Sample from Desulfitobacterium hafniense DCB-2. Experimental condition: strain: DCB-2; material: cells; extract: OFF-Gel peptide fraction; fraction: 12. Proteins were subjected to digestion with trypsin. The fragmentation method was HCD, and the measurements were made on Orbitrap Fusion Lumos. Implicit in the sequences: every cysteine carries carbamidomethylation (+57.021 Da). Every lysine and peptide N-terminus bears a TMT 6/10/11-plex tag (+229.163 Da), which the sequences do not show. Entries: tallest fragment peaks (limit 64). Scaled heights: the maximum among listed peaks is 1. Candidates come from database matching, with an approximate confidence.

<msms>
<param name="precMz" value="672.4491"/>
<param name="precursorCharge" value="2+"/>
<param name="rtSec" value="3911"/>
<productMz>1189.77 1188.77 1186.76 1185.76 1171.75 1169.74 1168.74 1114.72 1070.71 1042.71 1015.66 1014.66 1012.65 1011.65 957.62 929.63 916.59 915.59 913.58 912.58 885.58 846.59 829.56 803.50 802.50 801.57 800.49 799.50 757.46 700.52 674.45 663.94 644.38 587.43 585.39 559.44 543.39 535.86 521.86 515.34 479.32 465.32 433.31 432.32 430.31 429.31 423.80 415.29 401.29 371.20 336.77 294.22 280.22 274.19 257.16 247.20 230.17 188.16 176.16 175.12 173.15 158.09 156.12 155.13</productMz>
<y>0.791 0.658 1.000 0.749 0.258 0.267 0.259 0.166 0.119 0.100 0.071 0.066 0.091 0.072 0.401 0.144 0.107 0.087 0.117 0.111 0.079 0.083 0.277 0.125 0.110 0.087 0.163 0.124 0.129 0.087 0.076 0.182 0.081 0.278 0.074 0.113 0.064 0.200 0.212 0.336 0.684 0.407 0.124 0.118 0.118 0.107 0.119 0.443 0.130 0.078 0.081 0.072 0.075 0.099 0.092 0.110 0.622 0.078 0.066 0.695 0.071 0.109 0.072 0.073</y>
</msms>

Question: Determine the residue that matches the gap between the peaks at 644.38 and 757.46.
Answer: The match is leucine or isoleucine (L/I): gap 113.08, residue mass 113.08.

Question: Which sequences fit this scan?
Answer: KIEQIVR
Certainty: near certain, 99%
Runners-up: -

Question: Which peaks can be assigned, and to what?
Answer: 158.09 -> y1-NH3, 175.12 -> y1, 230.17 -> tag ion, 257.16 -> y2-NH3, 274.19 -> y2, 371.20 -> int. IEQ, 479.32 -> b4++, 515.34 -> y4, 535.86 -> b5++, 559.44 -> a1, 585.39 -> b6++, 587.43 -> b1, 644.38 -> y5, 663.94 -> parent-NH3++, 700.52 -> b2, 757.46 -> y6, 801.57 -> a3, 829.56 -> b3, 929.63 -> a4, 957.62 -> b4, 1042.71 -> a5, 1070.71 -> b5

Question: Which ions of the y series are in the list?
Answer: y1, y2, y4, y5 and y6.

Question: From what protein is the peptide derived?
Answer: Proline--tRNA ligase (proS, B8FR28), residues 52 to 58.

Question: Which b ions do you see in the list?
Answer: b1, b2, b3, b4, b5 and b6.